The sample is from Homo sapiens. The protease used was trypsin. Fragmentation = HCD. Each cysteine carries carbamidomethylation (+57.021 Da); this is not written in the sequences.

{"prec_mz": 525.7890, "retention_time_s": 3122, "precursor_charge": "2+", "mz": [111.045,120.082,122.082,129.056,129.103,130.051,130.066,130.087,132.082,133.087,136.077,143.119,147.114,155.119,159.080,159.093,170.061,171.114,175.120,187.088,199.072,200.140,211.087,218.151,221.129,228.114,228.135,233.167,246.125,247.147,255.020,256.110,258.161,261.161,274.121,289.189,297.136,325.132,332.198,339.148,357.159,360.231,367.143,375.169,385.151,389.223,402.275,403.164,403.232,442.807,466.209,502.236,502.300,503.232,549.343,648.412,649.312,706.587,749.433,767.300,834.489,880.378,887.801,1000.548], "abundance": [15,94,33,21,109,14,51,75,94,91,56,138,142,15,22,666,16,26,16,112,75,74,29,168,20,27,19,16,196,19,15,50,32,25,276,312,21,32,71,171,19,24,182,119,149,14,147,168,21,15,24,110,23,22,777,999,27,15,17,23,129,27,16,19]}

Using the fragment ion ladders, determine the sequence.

Precursor m/z 525.7890 at 2+ works out to 1049.563 Da neutral mass.

The y-ion series, read from the C-terminus, with a start of 19.018 (water plus a proton):
y1 147.114: +128.096 = K
y2 218.151: +71.037 = A
y3 289.189: +71.038 = A
y4 402.275: +113.086 = L/I
y5 549.343: +147.068 = F
y6 648.412: +99.069 = V
y7 834.489: +186.077 = W
The gap from the last y ion to the whole peptide (MH+) is 216.08, which corresponds to a gap consistent with D + T, or E + S

b series | from N-terminus | start H+ (1.007):
b1 130.051: +129.044 = tentatively E
b3 403.164: +273.113 = a gap consistent with C(+57.02) + L/I, or S + W
b4 502.236: +99.072 = V

From b 130.051, y 834.489 and the neutral mass: 87.04 = S

Combined: {129.044}SWVFLAAK. These steps give only the mass of each gap. Read L as L or I.

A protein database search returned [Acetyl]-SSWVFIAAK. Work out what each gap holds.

Gap 129.044 -> [Acetyl]-S (129.043)
Its calculated mass is 1049.555 Da, and the precursor gives 1049.563.

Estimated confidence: 99%
Fragment assignments:
120.08 imm F
129.10 y1-H2O
130.05 b1
130.09 y1-NH3
147.11 y1
159.09 imm W
199.07 b2-H2O
200.14 y2-H2O
218.15 y2
233.17 int FI-CO
246.13 int SW-CO
247.15 int VF
256.11 int SW-H2O
261.16 int FI
274.12 int SW
289.19 y3
332.20 int FIA
360.23 int VFI
375.17 a3
385.15 b3-H2O
402.28 y4
403.16 b3
502.24 b4
549.34 y5
648.41 y6
834.49 y7